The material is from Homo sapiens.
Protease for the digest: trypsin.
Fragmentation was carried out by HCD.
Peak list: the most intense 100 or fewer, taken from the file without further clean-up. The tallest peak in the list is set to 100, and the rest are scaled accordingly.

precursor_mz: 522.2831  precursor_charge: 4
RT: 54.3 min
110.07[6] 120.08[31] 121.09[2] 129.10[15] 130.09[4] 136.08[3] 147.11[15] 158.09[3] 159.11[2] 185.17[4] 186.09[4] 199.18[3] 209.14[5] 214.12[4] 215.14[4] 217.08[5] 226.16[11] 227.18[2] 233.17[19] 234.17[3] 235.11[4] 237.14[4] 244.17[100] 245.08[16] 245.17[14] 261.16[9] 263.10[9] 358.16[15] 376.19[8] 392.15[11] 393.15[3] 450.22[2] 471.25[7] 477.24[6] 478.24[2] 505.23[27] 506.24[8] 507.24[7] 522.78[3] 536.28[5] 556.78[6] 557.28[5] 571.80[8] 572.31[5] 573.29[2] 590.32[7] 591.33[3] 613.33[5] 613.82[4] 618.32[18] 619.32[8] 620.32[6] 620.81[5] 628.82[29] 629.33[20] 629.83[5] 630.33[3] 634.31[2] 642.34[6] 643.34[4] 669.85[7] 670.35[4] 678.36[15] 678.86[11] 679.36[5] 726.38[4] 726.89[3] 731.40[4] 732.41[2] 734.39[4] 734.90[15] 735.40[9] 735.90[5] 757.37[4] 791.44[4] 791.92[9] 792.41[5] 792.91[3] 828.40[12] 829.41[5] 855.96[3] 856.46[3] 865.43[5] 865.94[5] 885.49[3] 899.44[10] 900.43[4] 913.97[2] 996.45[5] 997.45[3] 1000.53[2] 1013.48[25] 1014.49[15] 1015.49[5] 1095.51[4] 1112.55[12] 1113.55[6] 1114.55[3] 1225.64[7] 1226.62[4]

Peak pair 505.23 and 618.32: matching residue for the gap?
The gap amounts to 113.09; the matching residue is leucine or isoleucine (L/I) at residue mass 113.08.

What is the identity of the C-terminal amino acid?
The residue is lysine (K).

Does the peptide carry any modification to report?
Nope.

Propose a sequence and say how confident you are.
IFDEILVNAADNKQRDPK (99%)

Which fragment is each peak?
m/z 147.11: y1+
m/z 244.17: y2+
m/z 885.49: y7+
m/z 1000.53: y8+
m/z 536.28: y9++
m/z 571.80: y10++
m/z 628.82: y11++
m/z 678.36: y12++
m/z 734.90: y13++
m/z 791.44: y14++
m/z 855.96: y15++
m/z 261.16: b2+
m/z 376.19: b3+
m/z 505.23: b4+
m/z 618.32: b5+
m/z 731.40: b6+
m/z 129.10: y1-H2O+
m/z 130.09: y1-NH3+
m/z 226.16: y2-H2O+
m/z 669.85: y12-NH3++
m/z 726.38: y13-NH3++
m/z 233.17: a2+
m/z 477.24: a4+
m/z 590.32: a5+
m/z 158.09: int. NA-CO
m/z 186.09: int. NA
m/z 199.18: int. IL-CO
m/z 214.12: int. VN
m/z 217.08: int. DE-CO
m/z 227.18: int. IL
m/z 235.11: int. FD-CO
m/z 245.08: int. DE
m/z 263.10: int. FD
m/z 358.16: int. DEI
m/z 392.15: int. FDE
m/z 471.25: int. DEIL
m/z 120.08: Imm-F
m/z 121.09: Imm-F 13C
m/z 234.17: a2+ 13C
m/z 245.17: y2+ 13C
m/z 393.15: int. FDE 13C
m/z 478.24: a4+ 13C
m/z 506.24: b4+ 13C
m/z 572.31: y10++ 13C
m/z 591.33: a5+ 13C
m/z 619.32: b5+ 13C
m/z 620.32: b5+ 13C2
m/z 629.33: y11++ 13C
m/z 629.83: y11++ 13C2
m/z 630.33: y11++ 13C3
m/z 670.35: y12-NH3++ 13C
m/z 678.86: y12++ 13C
m/z 679.36: y12++ 13C2
m/z 726.89: y13-NH3++ 13C
m/z 735.40: y13++ 13C
m/z 735.90: y13++ 13C2
m/z 856.46: y15++ 13C

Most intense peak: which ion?
The peak at m/z 244.17 is y2+: the last 2 residues (PK), charge 1+.

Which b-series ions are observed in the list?
b2, b3, b4, b5 and b6.

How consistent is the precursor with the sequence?
Calc. m/z 522.2786, error +8.5 ppm.